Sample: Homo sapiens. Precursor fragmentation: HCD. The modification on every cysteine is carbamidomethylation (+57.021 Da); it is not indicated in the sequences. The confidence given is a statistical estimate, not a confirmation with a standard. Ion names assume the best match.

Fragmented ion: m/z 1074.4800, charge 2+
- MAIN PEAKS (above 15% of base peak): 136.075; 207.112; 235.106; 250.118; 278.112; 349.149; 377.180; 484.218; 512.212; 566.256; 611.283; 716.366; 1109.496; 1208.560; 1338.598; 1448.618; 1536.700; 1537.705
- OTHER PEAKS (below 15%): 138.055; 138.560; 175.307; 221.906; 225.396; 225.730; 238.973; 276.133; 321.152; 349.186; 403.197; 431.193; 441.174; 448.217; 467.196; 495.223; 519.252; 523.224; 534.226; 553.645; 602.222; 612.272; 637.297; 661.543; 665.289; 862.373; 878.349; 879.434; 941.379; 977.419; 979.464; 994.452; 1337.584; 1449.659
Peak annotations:
b3	349.149
y13 13C	1537.705
y13	1536.700
b4	512.212
a4	484.218
b2	235.106
y6	716.366
a2	207.112
NYV internal	377.180
YN internal	278.112
immonium Y	136.075
y12-17	1448.618
YN-28 internal	250.118
b5	611.283
y11 13C	1338.598
y10	1208.560
y9	1109.496
NYVA internal	448.217
y7	879.434
y11	1337.584
y8	994.452
y8-17	977.419
b6-17	665.289
FQ internal	276.133
YNY internal	441.174
a3	321.152
Likeliest peptide: AYNYVAQEVDDYHAFQTL at M+1
Confidence: fair, 65%
Other possibilities: AYNYVAQ(+0.98)EVDDYHAFQTL (speculative, 25%)
Protein match: UDP-glucose:glycoprotein glucosyltransferase 1 (UGGT1, Q9NYU2); Location: 554-571; Neutral mass: 2146.945 Da (M+1 peak)